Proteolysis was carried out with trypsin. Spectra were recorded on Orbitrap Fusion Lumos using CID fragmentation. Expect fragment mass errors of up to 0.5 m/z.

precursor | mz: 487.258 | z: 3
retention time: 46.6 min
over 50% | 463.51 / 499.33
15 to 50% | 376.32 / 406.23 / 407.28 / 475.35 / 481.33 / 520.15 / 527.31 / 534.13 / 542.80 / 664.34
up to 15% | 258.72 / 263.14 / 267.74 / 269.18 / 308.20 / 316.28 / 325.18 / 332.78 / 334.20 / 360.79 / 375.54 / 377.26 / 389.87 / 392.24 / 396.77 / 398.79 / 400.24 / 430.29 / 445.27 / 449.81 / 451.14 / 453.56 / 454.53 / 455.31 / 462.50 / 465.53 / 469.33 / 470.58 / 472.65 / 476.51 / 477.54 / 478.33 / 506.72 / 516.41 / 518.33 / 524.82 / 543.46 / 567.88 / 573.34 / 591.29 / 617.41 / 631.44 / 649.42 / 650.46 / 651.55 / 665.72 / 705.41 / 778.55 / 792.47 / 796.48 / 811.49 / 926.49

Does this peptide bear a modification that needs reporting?
Yes, the peptide carries carbamidomethylation on C6 and a TMT 6/10/11-plex tag on K11.

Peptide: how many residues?
11 residues in total.

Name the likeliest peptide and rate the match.
AHVVPC[Carbamidomethyl]FDASK[TMT6plex]
Confidence: confident, 99%

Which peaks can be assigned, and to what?
y1 at 376.32 | y3++ at 267.74 | y4 at 649.42 | y5 at 796.48 | y5++ at 398.79 | y7++ at 527.31 | b3 at 308.20 | b4 at 407.28 | b6 at 664.34 | b6++ at 332.78 | b7 at 811.49 | b7++ at 406.23 | b8 at 926.49 | b9++ at 499.33 | b10++ at 542.80 | y3-H2O at 516.41 | y4-H2O at 631.44 | y7-H2O++ at 518.33 | y2 or b8++ at 463.51 | parent-H2O+++ at 481.33 | y1 M+1 at 377.26 | y4 M+1 at 650.46

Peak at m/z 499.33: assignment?
You are looking at b9++ at m/z 499.33, which corresponds to the first 9 residues (AHVVPCFDA), charge 2+.

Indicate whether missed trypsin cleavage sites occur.
Zero.

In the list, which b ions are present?
b3, b4, b6, b7, b8, b9 and b10.

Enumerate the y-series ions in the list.
y1, y3, y4, y5 and y7.